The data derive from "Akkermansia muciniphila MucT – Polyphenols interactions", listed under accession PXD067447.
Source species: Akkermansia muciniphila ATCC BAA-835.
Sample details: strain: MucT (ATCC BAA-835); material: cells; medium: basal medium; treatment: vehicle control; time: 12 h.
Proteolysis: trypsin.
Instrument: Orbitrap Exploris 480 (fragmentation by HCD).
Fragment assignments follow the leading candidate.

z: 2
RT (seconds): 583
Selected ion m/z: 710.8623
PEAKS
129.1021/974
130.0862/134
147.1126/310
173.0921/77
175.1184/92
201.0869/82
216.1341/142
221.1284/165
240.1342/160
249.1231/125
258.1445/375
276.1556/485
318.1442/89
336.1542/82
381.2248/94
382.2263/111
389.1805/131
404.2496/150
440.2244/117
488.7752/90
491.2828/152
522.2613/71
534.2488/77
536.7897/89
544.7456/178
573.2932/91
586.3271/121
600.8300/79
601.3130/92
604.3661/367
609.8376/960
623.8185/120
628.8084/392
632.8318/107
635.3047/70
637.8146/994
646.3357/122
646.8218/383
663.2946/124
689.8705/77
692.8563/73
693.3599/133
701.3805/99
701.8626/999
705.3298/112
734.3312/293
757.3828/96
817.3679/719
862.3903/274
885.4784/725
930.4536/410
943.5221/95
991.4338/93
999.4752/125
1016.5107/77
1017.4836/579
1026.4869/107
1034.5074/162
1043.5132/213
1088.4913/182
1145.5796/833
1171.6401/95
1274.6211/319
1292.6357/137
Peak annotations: 147.1126 y1 +K, 276.1556 y2 +E, 404.2496 y3 +K, 491.2828 y4 +S, 604.3661 y5 +L, 488.7752 y8^2 +RTD, 609.8376 y10^2 +LE, 817.3679 b7, 930.4536 b8 +L, 1017.4836 b9 +S, 1145.5796 b10 +K, 573.2932 b10^2, 1274.6211 b11 +E, 637.8146 b11^2, 129.1021 y1-18, 130.0862 y1-17, 258.1445 y2-18, 701.3805 y6-18, 600.8300 y10-18^2, 999.4752 b9-18, 628.8084 b11-18^2, 701.8626 precursor-18^2, 216.1341 int. SK
Proposed sequence: SDLERTDLSKEK 0.90
PTMs: none | Mass error: -7.4 ppm | Bond coverage: 7 of 11 | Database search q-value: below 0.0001 | Protein match: Leucine--tRNA ligase (leuS, B2UM29) | Order not fixed by the main ion series: S1-D2, L3-E4, R5-D7
Probably co-isolated: AEIDREKSNPEQAEEETR/3 at m/z 711.00, with 175.1184 y1, 201.0869 b2, 534.2488 y4, 663.2946 y5, 734.3312 y6, 862.3903 y7, 991.4338 y8, 1043.5132 b9, 1088.4913 y9